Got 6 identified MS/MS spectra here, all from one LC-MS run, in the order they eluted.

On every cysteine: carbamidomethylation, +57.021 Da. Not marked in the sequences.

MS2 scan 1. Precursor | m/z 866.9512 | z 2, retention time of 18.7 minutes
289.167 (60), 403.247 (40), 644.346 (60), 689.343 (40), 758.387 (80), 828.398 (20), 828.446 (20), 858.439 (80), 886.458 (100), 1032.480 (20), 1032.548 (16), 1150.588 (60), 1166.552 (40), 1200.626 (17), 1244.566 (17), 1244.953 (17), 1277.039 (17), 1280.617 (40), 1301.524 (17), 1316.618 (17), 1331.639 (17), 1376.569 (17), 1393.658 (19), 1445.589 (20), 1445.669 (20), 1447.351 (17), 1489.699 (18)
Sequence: ILLNETYQNQGGIGGR, probability 90%
Intensity explained: 50%; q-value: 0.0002
Marked peaks: y9 (886.458), y8 (758.387), prec-NH3++ (858.439), y3 (289.167), y7 (644.346), y10-NH3 (1032.480), y13 (1393.658), y14-NH3 (1489.699), b12 (1331.639)

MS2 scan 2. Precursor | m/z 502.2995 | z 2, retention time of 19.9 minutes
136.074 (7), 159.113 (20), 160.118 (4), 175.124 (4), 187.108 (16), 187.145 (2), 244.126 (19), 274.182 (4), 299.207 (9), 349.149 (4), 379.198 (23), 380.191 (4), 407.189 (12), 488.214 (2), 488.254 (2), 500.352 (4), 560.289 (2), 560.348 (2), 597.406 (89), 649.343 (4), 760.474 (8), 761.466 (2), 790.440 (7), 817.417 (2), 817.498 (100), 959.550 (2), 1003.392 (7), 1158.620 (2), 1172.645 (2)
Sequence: SVGYPIIVR, probability 99%
Intensity explained: 86%; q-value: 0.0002
Marked peaks: y7 (817.498), y5 (597.406), a4 (379.198), a2 (159.113), b3 (244.126), b2 (187.108), b4 (407.189), y5++ (299.207), y6 (760.474), immonium Y (136.074), a2 isotope (160.118), y2 (274.182), y4 (500.352)

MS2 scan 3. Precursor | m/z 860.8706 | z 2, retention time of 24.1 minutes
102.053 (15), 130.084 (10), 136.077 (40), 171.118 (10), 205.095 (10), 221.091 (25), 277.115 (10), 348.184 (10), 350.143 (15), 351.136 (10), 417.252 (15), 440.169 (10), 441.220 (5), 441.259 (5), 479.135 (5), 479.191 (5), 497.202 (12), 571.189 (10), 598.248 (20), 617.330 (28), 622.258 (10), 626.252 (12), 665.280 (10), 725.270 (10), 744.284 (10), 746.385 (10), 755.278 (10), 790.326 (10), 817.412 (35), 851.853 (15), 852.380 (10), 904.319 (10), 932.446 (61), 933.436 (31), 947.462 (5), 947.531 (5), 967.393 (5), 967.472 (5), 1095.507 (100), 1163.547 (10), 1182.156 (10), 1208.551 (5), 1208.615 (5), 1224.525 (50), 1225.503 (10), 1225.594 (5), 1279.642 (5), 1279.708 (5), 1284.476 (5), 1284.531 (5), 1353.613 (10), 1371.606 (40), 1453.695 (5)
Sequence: YGEFEYDAEAELER, probability 99%
Intensity explained: 61%; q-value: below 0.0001
Marked peaks: y9 (1095.507), y8 (932.446), y10 (1224.525), y11 (1371.606), immonium Y (136.077), y7 (817.412), y5 (617.330), b2 (221.091), b3 (350.143), y3 (417.252), prec-H2O++ (851.853), b4 (497.202), b5 (626.252), y6 (746.385), prec-NH3++ (852.380), b7 (904.319), y11-H2O (1353.613), b4-H2O (479.191)

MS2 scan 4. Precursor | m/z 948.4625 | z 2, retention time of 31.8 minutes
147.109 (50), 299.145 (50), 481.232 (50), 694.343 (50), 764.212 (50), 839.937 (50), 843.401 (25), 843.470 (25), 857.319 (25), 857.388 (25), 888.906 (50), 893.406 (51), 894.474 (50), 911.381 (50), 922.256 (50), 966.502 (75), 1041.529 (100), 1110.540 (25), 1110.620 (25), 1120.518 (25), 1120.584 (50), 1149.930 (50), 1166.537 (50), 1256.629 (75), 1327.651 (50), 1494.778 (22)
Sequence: YLEYASQFLSNVGNYK, probability 90%
Intensity explained: 31%; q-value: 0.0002
Marked peaks: y9 (1041.529), y11 (1256.629), y4 (481.232), y6 (694.343), y8 (894.474), y12 (1327.651)

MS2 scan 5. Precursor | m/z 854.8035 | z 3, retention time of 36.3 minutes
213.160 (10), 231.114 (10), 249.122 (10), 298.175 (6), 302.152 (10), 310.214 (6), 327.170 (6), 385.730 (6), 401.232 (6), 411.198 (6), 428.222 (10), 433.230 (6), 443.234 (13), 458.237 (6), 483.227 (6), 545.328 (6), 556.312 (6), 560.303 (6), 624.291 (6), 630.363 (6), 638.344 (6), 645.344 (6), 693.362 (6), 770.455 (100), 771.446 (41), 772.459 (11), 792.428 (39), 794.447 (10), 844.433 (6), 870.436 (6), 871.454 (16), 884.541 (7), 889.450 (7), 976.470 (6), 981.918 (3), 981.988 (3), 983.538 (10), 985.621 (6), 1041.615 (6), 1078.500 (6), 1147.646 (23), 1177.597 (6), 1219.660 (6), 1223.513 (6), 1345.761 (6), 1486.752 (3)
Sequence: FTAYPLVPGTATPVYTIPLANISR, probability 90%
Intensity explained: 49%; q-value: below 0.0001
Marked peaks: y7 (770.455), b7 (792.428), y10 (1147.646), y19-NH3++ (983.538), int(LV) (213.160), b2-H2O (231.114), b2 (249.122), b3-H2O (302.152), int(TPV) (298.175), int(PLV) (310.214), y7++ (385.730), b4 (483.227), b6 (693.362), b12 (1219.660)

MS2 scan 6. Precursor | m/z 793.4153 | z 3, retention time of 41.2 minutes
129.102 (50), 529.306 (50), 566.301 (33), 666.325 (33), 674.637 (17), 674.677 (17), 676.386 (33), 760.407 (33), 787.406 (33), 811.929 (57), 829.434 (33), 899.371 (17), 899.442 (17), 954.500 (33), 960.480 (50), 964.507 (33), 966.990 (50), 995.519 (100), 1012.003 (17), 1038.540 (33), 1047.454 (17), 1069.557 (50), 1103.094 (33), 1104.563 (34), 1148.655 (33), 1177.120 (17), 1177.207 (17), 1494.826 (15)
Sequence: VAAFGFYAGFAGAAIGLKDWAFK, probability 90%
Intensity explained: 46%; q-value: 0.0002
Marked peaks: y19++ (995.519), y16++ (811.929), y1-H2O (129.102), y18++ (966.990), y21++ (1104.563), y5 (666.325), prec-H2O+++ (787.406), y8 (964.507), y10 (1148.655), y14 (1494.826)

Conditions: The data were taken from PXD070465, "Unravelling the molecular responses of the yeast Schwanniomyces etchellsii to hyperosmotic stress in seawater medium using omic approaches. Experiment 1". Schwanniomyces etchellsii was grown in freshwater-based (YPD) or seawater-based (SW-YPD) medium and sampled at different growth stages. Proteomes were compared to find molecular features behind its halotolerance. Recorded for this sample: organism: Schwanniomyces etchellsii; strain: CECT 11406; material: yeast cells. Proteins were digested with trypsin. MS instrument: TripleTOF 6600+.